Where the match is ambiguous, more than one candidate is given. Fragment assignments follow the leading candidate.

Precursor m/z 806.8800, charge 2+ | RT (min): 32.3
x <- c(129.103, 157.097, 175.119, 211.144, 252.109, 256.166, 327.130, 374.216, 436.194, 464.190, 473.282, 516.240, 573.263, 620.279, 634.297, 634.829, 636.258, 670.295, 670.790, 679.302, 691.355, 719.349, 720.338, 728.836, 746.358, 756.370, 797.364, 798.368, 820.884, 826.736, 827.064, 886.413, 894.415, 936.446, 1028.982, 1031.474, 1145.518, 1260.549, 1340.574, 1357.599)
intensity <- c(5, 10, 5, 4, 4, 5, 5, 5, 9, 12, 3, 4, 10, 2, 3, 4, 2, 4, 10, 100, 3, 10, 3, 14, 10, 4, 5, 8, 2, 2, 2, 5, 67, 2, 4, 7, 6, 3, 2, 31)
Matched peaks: {"y1 +R": 175.119, "y4 +GAA": 374.216, "y5 +V": 473.282, "y10": 1145.518, "y10++": 573.263, "y11 +D": 1260.549, "y12 +P": 1357.599, "y12++": 679.302, "y13++ +V": 728.836, "b2 +GV": 157.097, "b3 +V": 256.166, "b7": 720.338, "b11++": 620.279, "y12-NH3": 1340.574, "y12-H2O++": 670.295, "y12-NH3++": 670.790, "a2": 129.103, "parent-NH3++": 798.368}
Best hit: GVVPDN(+0.98)HPYC(+57.02)VGAAR
Confidence: high, 99%
Modified residues: deamidation on N6 and carbamidomethylation on C10
Formula: C69H105N21O22S
Calculated mass: 1611.7464 Da
Mass error: -0.6 ppm
Matched intensity: 57%
Cleavages seen: 8 of 14
Species: Homo sapiens
Precursor neutral mass: 1611.745 Da

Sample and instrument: Derived from Homo sapiens. Protease: trypsin. The experiment used HCD for fragmentation.